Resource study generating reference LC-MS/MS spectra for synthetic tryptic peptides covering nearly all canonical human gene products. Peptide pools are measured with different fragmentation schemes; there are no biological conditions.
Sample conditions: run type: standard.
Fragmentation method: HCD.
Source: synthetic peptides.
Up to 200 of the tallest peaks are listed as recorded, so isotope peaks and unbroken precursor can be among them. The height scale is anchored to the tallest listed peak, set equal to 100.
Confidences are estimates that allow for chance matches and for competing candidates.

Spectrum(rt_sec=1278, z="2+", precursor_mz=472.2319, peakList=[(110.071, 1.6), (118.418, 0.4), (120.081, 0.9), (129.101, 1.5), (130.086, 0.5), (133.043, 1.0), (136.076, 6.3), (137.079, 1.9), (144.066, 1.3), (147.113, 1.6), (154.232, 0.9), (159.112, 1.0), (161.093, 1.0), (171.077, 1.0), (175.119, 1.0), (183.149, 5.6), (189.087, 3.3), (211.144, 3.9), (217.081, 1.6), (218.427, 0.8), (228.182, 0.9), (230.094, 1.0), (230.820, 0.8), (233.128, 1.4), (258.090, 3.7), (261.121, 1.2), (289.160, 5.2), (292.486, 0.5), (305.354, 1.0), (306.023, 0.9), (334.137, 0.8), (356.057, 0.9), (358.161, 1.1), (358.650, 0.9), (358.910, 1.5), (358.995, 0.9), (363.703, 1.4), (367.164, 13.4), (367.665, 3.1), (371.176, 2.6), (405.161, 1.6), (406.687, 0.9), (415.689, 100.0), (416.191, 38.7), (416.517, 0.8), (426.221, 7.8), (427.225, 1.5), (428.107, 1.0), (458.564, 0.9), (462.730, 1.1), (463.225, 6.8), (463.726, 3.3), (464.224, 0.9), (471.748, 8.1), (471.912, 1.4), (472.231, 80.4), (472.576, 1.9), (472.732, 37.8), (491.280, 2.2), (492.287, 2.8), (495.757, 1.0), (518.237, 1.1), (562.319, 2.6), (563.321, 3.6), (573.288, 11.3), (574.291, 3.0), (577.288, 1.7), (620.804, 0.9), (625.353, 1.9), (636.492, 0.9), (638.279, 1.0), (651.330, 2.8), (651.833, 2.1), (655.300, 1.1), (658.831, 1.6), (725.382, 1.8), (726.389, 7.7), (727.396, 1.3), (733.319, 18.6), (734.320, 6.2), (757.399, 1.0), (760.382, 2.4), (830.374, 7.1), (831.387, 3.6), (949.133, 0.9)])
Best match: LPC[Carbamidomethyl]FHGGR
Match probability: 99%
Alternatives: none found
Modifications: carbamidomethylation on C3; Chemical formula: C41H62N14O10S; Explained intensity: 79%; Cleavages seen: 6 of 7
Assigned peaks: imm. H (110.071), imm. F (120.081), imm. C(cam) (133.043), y1 (175.119), a2 (183.149), b2 (211.144), int PC[Carbamidomethyl]-CO (230.094), int PC[Carbamidomethyl] (258.090), y3 (289.160), y6-NH3²⁺ (358.650), y6²⁺ (367.164), y6²⁺ 13C (367.665), b3 (371.176), int PC[Carbamidomethyl]F (405.161), y7²⁺ (415.689), y7²⁺ 13C (416.191), y4 (426.221), y4 13C (427.225), precursor-H2O²⁺ (463.225), precursor-H2O²⁺ 13C (463.726), precursor-H2O²⁺ 13C2 (464.224), precursor²⁺ (472.231), precursor²⁺ 13C (472.732), b4 (518.237), y5 (573.288), y5 13C (574.291), b5 (655.300), y6 (733.319), y6 13C (734.320), y7 (830.374)